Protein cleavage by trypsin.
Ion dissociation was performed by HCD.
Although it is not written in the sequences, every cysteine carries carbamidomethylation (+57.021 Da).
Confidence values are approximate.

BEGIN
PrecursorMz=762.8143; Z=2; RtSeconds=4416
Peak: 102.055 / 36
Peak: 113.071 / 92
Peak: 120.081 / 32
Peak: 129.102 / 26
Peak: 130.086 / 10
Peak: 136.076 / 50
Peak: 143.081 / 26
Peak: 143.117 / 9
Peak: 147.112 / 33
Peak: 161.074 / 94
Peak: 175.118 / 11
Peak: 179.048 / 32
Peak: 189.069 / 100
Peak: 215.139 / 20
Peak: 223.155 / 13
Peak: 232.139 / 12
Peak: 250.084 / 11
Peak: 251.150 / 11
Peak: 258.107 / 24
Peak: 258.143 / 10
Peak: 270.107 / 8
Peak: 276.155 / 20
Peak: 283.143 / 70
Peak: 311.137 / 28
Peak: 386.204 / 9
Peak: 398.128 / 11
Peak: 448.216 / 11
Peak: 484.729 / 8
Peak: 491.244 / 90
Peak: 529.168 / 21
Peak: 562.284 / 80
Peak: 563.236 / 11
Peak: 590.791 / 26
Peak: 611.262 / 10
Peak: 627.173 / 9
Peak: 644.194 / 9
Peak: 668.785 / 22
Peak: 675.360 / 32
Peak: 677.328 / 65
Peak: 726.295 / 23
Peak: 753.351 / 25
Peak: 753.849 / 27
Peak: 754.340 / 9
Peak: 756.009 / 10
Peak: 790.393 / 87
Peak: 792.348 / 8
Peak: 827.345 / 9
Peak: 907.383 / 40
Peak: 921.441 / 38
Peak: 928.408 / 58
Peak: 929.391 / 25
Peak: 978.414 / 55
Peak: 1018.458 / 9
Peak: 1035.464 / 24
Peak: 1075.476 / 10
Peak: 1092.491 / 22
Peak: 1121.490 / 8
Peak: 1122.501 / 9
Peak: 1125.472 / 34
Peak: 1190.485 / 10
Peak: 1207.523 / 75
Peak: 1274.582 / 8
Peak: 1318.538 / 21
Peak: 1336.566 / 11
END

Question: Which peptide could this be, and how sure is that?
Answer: GMEN(deam)GNMDLASQEK
Certainty: 90%
Competing matches: nothing close

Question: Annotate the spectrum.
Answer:
102.055: immonium E
129.102: y1-H2O
130.086: y1-NH3
147.112: y1
161.074: a2
189.069: b2
258.107: internal-QE
258.143: y2-H2O
276.155: y2
386.204: y3-H2O
491.244: y4
562.284: y5
668.785: y12++
675.360: y6
790.393: y7
921.441: y8
1018.458: y9-NH3
1035.464: y9
1075.476: y10-NH3
1092.491: y10
1190.485: y11-NH3
1207.523: y11
1336.566: y12

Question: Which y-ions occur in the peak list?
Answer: y1, y2, y4, y5, y6, y7, y8, y9, y10, y11 and y12.

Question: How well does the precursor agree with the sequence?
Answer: The error is -6.0 ppm, given a calculated m/z of 762.8189.